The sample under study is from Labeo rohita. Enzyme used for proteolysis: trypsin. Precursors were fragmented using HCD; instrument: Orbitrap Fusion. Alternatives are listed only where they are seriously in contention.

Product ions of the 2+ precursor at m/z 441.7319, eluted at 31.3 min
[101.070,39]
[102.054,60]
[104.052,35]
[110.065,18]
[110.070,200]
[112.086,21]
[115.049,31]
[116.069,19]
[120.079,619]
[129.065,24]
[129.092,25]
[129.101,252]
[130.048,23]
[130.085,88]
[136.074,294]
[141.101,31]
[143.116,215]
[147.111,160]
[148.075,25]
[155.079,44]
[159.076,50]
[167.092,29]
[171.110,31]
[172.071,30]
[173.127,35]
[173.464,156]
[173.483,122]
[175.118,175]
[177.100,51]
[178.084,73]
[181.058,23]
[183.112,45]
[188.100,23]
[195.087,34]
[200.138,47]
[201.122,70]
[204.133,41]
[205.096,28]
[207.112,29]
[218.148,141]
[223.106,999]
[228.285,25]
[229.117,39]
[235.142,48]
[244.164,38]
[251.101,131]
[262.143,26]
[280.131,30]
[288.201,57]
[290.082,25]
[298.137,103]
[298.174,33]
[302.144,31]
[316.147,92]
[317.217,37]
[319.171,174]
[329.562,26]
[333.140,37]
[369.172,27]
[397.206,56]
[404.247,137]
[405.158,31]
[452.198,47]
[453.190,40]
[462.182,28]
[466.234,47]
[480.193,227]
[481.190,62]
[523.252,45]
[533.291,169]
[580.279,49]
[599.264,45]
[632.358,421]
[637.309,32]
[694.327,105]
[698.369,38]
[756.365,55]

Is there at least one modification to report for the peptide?
Negative.

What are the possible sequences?
SYVESVAK
Estimated confidence: 99%

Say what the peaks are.
m/z 223.106: a2
m/z 632.358: y6
m/z 136.074: immonium Y
m/z 129.101: y1-H2O
m/z 533.291: y5
m/z 147.111: y1
m/z 218.148: y2
m/z 404.247: y4
m/z 251.101: b2
m/z 298.137: internal VES-H2O
m/z 316.147: internal VES
m/z 130.085: y1-NH3
m/z 201.122: y2-NH3
m/z 102.054: immonium E
m/z 200.138: y2-H2O
m/z 317.217: y3
Likely co-fragmented peptide: HGGGGGGFGGGGFGSR/3 at m/z 440.87, with y1 175.118, b2 195.087, y3 319.171, b7 480.193, y6 580.279, y8 694.327